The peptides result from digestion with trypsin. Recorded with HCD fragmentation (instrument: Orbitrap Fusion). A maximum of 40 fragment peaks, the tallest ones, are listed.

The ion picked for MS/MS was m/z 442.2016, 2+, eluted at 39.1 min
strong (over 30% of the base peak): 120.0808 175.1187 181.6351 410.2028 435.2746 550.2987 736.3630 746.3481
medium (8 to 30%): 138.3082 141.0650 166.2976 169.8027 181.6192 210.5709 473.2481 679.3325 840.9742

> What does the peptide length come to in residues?
Length: 7 residues.

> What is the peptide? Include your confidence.
M(ox)GEDFLR
Posterior probability: 0.99
Runners-up: n/a

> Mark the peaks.
120.0808  immonium F
141.0650  b2-CH4SO
175.1187  y1
410.2028  precursor-CH4SO++
435.2746  y3
550.2987  y4
679.3325  y5
736.3630  y6

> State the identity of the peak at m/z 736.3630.
What appears at m/z 736.3630 is y6, namely the last 6 residues (GEDFLR), charge 1+.

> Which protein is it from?
(thale cress) hypothetical protein (AT9943_LOCUS17223, A0A7G2F2E7), residues 242 to 248 (shared; other genes: 4).

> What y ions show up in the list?
y1, y3, y4, y5 and y6.